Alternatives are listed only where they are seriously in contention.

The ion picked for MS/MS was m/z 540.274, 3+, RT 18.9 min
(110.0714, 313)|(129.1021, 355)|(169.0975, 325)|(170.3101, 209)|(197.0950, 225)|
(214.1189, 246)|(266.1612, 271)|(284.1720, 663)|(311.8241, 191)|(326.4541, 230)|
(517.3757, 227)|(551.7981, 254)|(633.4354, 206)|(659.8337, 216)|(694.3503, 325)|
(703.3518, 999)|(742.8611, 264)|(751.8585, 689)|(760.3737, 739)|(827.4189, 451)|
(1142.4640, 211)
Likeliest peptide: VNSSEFKSEVLDHK
Probability correct: 90%
Formula: C70H111N19O25 | Monoisotopic mass: 1617.7999 Da | Intensity explained: 76% | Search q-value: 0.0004 | Protein: Thioredoxin (trxA, A0A4P9C9U5) | Taxon: Eubacterium maltosivorans
Annotated peaks:
(110.0714, 313) imm H|(129.1021, 355) y1-H2O+|(169.0975, 325) unknown|(170.3101, 209) unknown|(197.0950, 225) b2-NH3+|
(214.1189, 246) b2+|(266.1612, 271) y2-H2O+|(284.1720, 663) y2+|(311.8241, 191) unknown|(326.4541, 230) unknown|
(517.3757, 227) unknown|(551.7981, 254) y9++|(633.4354, 206) unknown|(659.8337, 216) y11++|(694.3503, 325) y12-H2O++|
(703.3518, 999) y12++|(742.8611, 264) unknown|(751.8585, 689) y13-NH3++|(760.3737, 739) y13++|(827.4189, 451) y7+|
(1142.4640, 211) unknown

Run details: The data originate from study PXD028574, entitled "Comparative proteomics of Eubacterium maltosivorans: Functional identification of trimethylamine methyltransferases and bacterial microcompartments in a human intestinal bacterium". Sample source (organism): Eubacterium maltosivorans. Recorded for this sample: material: cells; medium: basal medium with 2.5 g/L peptone and 2.5 g/L yeast extract; treatment: betaine; dose: 20 mM; time: late exponential phase. Proteolytic enzyme: trypsin. MS/MS on Orbitrap Exploris 480, fragmentation by HCD.